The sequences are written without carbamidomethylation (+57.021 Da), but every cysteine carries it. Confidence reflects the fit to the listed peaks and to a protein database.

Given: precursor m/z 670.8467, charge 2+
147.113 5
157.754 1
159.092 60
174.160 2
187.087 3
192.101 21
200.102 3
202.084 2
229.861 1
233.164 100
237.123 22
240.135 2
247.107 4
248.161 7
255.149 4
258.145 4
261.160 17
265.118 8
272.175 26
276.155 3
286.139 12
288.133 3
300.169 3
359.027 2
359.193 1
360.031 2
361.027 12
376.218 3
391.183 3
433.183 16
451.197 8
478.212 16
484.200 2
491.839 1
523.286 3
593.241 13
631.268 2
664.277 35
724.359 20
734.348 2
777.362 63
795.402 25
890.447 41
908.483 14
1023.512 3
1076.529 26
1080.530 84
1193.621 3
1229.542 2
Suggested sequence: FIGDLASNFQTK, 0.99
Mods: none; Chemical formula: C61H93N15O19; Matched intensity: 42%; Bonds covered: 10 of 11; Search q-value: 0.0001; Organism: Caenorhabditis elegans; Observed mass: 1339.679 Da; Stretches of unproven order: S7-N8
Fragment matches:
  147.113 y1
  202.084 SN internal
  233.164 a2
  248.161 y2
  261.160 b2
  286.139 IGD internal
  300.169 b3-H2O
  359.193 y3-NH3
  376.218 y3
  523.286 y4
  724.359 y6
  795.402 y7
  908.483 y8
  1023.512 y9
  1080.530 y10
  1193.621 y11

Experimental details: Origin (species): Caenorhabditis elegans. Experimental condition: material: whole worm lysate, RNA bait pulldown; time: gravid adult; medium: NGM plates with E. coli HB101. Proteolytic enzyme: trypsin. MS used: Q Exactive. Multiply charged fragments may be listed at their singly charged m/z, since the data were charge-deconvoluted.